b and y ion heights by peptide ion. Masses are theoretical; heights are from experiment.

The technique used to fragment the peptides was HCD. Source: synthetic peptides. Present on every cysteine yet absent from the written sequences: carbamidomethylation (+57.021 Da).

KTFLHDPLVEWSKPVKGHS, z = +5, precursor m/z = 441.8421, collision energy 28
106.050 ... 600 (y1)
243.109 ... 400 (y2)
300.130 ... 700 (y3)
312.677 ... 700 (y6(2+))
314.184 ... 400 (b5(2+))
342.522 ... 800 (y9(3+))
371.698 ... 2099 (b6(2+))
376.724 ... 800 (y7(2+))
377.218 ... 300 (b3)
385.537 ... 300 (y10(3+))
418.559 ... 300 (y11(3+))
420.224 ... 4299 (b7(2+))
428.225 ... 800 (y4)
476.766 ... 9999 (b8(2+))
488.605 ... 1899 (y13(3+))
490.302 ... 300 (b4)
513.280 ... 7099 (y9(2+))
526.300 ... 3501 (b9(2+))
527.294 ... 700 (y5)
572.634 ... 100 (y15(3+))
577.801 ... 5097 (y10(2+))
590.822 ... 900 (b10(2+))
610.328 ... 300 (y16(3+))
624.346 ... 3899 (y6)
627.336 ... 1500 (y11(2+))
683.878 ... 300 (y12(2+))
727.377 ... 100 (b12(2+))
742.388 ... 800 (b6)
752.441 ... 300 (y7)
839.473 ... 600 (y8)
952.525 ... 400 (b8)
953.533 ... 100 (b16(2+))

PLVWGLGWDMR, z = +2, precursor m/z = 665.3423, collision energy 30
175.119 ... 700 (y1)
211.144 ... 9398 (b2)
306.159 ... 3000 (y2)
310.213 ... 4399 (b3)
421.186 ... 300 (y3)
496.292 ... 900 (b4)
553.313 ... 400 (b5)
560.274 ... 200 (y9(2+))
607.266 ... 300 (y4)
664.287 ... 2500 (y5)
777.371 ... 1100 (y6)
834.393 ... 6699 (y7)
1020.472 ... 9999 (y8)
1119.540 ... 6498 (y9)
1232.625 ... 1300 (y10)

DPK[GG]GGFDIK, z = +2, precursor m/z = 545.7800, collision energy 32
147.113 ... 4599 (y1)
213.087 ... 400 (b2)
260.197 ... 9999 (y2)
358.672 ... 200 (b6(2+))
375.224 ... 700 (y3)
439.740 ... 1000 (y7(2+))
455.225 ... 5698 (b3)
488.267 ... 9599 (y8(2+))
512.246 ... 700 (b4)
522.292 ... 300 (y4)
569.268 ... 300 (b5)
579.314 ... 1300 (y5)
636.335 ... 9501 (y6)
716.336 ... 4899 (b6)
831.363 ... 1600 (b7)
878.473 ... 2099 (y7)
944.447 ... 400 (b8)
975.526 ... 200 (y8)

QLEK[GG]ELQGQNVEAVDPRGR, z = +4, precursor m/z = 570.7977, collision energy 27
242.150 ... 700 (b2)
243.151 ... 9999 (y4(2+))
300.664 ... 100 (y5(2+))
371.193 ... 300 (b3)
385.717 ... 800 (y7(2+))
428.232 ... 200 (b6(2+))
450.238 ... 2600 (y8(2+))
475.911 ... 300 (y13(3+))
485.294 ... 2400 (y4)
499.773 ... 1600 (y9(2+))
513.606 ... 200 (y14(3+))
520.772 ... 100 (b8(2+))
556.794 ... 3798 (y10(2+))
613.330 ... 300 (b4)
620.823 ... 800 (y11(2+))
637.333 ... 600 (y16(3+))
641.823 ... 200 (b10(2+))
649.334 ... 6899 (y12(2+))
680.347 ... 500 (y17(3+))
691.357 ... 100 (b11(2+))
713.363 ... 1899 (y13(2+))
718.042 ... 300 (y18(3+))
742.373 ... 200 (b5)
755.878 ... 100 (b12(2+))
769.905 ... 400 (y14(2+))
834.427 ... 300 (y15(2+))
855.457 ... 300 (b6)
983.516 ... 100 (b7)

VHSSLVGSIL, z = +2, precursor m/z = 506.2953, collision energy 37
132.102 ... 5400 (y1)
237.135 ... 6401 (b2)
245.186 ... 1800 (y2)
312.179 ... 200 (b6(2+))
324.167 ... 2500 (b3)
411.199 ... 2199 (b4)
524.283 ... 9999 (b5)
623.351 ... 4099 (b6)
680.373 ... 3300 (b7)
767.405 ... 2600 (b8)
880.489 ... 200 (b9)

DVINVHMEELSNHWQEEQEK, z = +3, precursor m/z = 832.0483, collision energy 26
147.113 ... 700 (y1)
215.103 ... 3000 (b2)
328.187 ... 800 (b3)
442.230 ... 1800 (b4)
541.298 ... 1100 (b5)
662.299 ... 800 (y5)
678.357 ... 900 (b6)
759.854 ... 1300 (b13(2+))
790.358 ... 1200 (y6)
843.374 ... 900 (y13(2+))
908.894 ... 2400 (y14(2+))
916.923 ... 600 (b15(2+))
976.437 ... 1800 (y7)
977.423 ... 9999 (y15(2+))
981.444 ... 800 (b16(2+))
1026.958 ... 1899 (y16(2+))
1045.965 ... 600 (b17(2+))
1083.979 ... 4599 (y17(2+))
1109.995 ... 600 (b18(2+))
1140.521 ... 1899 (y18(2+))
1174.516 ... 900 (b19(2+))
1314.571 ... 600 (y10)

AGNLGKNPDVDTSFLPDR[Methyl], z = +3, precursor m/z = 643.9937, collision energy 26
129.066 ... 300 (b2)
189.135 ... 1300 (y1)
201.111 ... 200 (y3(2+))
243.109 ... 3401 (b3)
257.653 ... 300 (y4(2+))
304.162 ... 100 (y2)
331.187 ... 300 (y5(2+))
356.193 ... 1999 (b4)
374.703 ... 300 (y6(2+))
401.214 ... 9999 (y3)
413.214 ... 300 (b5)
425.227 ... 700 (y7(2+))
434.220 ... 2199 (b9(2+))
483.754 ... 1000 (b10(2+))
514.298 ... 6000 (y4)
532.275 ... 100 (y9(2+))
541.267 ... 1700 (b11(2+))
591.791 ... 2500 (b12(2+))
635.307 ... 800 (b13(2+))
638.314 ... 3000 (y11(2+))
655.352 ... 1999 (b7)
661.367 ... 8300 (y5)
695.336 ... 400 (y12(2+))
708.841 ... 400 (b14(2+))
748.399 ... 6699 (y6)
752.405 ... 800 (b8)
759.383 ... 300 (y13(2+))
765.383 ... 400 (b15(2+))
787.894 ... 4299 (y14(2+))
844.436 ... 1200 (y15(2+))
849.446 ... 3501 (y7)
867.432 ... 3200 (b9)
901.458 ... 100 (y16(2+))
929.968 ... 300 (y17(2+))
964.473 ... 4199 (y8)
966.500 ... 1999 (b10)
1063.542 ... 900 (y9)
1081.527 ... 1600 (b11)
1182.575 ... 400 (b12)
1269.607 ... 300 (b13)
1275.622 ... 500 (y11)
1416.675 ... 100 (b14)

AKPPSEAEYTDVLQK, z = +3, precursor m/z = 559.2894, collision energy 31
147.113 ... 2400 (y1)
200.139 ... 4599 (b2)
275.171 ... 2300 (y2)
341.182 ... 600 (b7(2+))
352.203 ... 500 (y6(2+))
388.255 ... 3000 (y3)
405.703 ... 400 (b8(2+))
433.735 ... 1000 (y7(2+))
487.235 ... 1300 (b9(2+))
487.324 ... 3401 (y4)
602.351 ... 5698 (y5)
610.320 ... 2099 (b6)
681.357 ... 2400 (b7)
690.338 ... 700 (y12(2+))
703.398 ... 9999 (y6)
738.864 ... 8300 (y13(2+))
810.399 ... 5698 (b8)
866.462 ... 7001 (y7)
973.463 ... 1200 (b9)
995.504 ... 1800 (y8)
1066.542 ... 600 (y9)
1379.669 ... 300 (y12)

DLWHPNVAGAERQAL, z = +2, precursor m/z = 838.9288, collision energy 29
132.102 ... 100 (y1)
229.118 ... 200 (b2)
415.198 ... 600 (b3)
487.299 ... 300 (y4)
552.257 ... 3501 (b4)
563.304 ... 600 (y11(2+))
631.834 ... 2800 (y12(2+))
673.834 ... 200 (b12(2+))
724.873 ... 600 (y13(2+))
737.863 ... 200 (b13(2+))
744.400 ... 700 (y7)
763.352 ... 200 (b6)
773.381 ... 700 (b14(2+))
781.415 ... 1100 (y14(2+))
815.437 ... 1200 (y8)
862.421 ... 300 (b7)
914.505 ... 300 (y9)
933.458 ... 200 (b8)
1028.548 ... 700 (y10)
1061.516 ... 100 (b10)
1125.601 ... 9999 (y11)
1262.660 ... 700 (y12)

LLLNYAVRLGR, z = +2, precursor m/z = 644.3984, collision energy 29
175.119 ... 5000 (y1)
227.175 ... 9999 (b2)
232.140 ... 1200 (y2)
340.259 ... 800 (b3)
345.224 ... 2400 (y3)
417.751 ... 1200 (y7(2+))
454.302 ... 800 (b4)
474.772 ... 1800 (y8(2+))
531.314 ... 7597 (y9(2+))
587.856 ... 3999 (y10(2+))
671.431 ... 2199 (y6)
834.494 ... 1200 (y7)
948.537 ... 2600 (y8)
1061.621 ... 1200 (y9)
1113.678 ... 3300 (b10)

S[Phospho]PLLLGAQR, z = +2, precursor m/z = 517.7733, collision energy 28
175.119 ... 300 (y1)
265.058 ... 200 (b2)
303.178 ... 200 (y2)
374.215 ... 300 (y3)
378.142 ... 2800 (b3)
431.236 ... 4099 (y4)
434.274 ... 700 (y8(2+))
491.227 ... 600 (b4)
544.320 ... 6000 (y5)
657.404 ... 9999 (y6)
770.488 ... 900 (y7)
867.541 ... 100 (y8)

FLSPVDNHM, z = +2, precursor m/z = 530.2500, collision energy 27
150.058 ... 1600 (y1)
261.160 ... 5000 (b2)
287.117 ... 400 (y2)
348.192 ... 2199 (b3)
356.658 ... 2900 (y6(2+))
400.174 ... 3401 (y7(2+))
401.160 ... 600 (y3)
516.187 ... 1000 (y4)
615.255 ... 1000 (y5)
712.308 ... 5898 (y6)
799.340 ... 9999 (y7)
912.424 ... 500 (y8)

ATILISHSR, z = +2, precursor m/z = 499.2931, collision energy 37
173.092 ... 1899 (b2)
175.119 ... 1300 (y1)
243.625 ... 400 (y4(2+))
262.151 ... 900 (y2)
286.176 ... 1500 (b3)
300.167 ... 600 (y5(2+))
356.709 ... 900 (y6(2+))
399.210 ... 1300 (y3)
399.260 ... 500 (b4)
413.251 ... 300 (y7(2+))
463.775 ... 100 (y8(2+))
486.242 ... 8100 (y4)
599.326 ... 9999 (y5)
712.410 ... 8798 (y6)
825.494 ... 2400 (y7)
926.542 ... 200 (y8)

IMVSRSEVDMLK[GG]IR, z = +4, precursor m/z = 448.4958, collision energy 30
175.119 ... 1899 (y1)
245.132 ... 1600 (b2)
265.674 ... 300 (y3(2+))
288.203 ... 4799 (y2)
322.216 ... 700 (y4(2+))
344.200 ... 200 (b3)
387.736 ... 300 (y5(2+))
402.208 ... 200 (b7(2+))
445.250 ... 200 (y6(2+))
509.255 ... 700 (b9(2+))
530.341 ... 9999 (y3)
643.425 ... 4499 (y4)
680.872 ... 200 (y10(2+))
724.388 ... 3300 (y11(2+))
773.922 ... 2199 (y12(2+))
803.408 ... 400 (b7)
889.492 ... 1400 (y6)
988.561 ... 100 (y7)
1017.503 ... 2099 (b9)
1148.544 ... 600 (b10)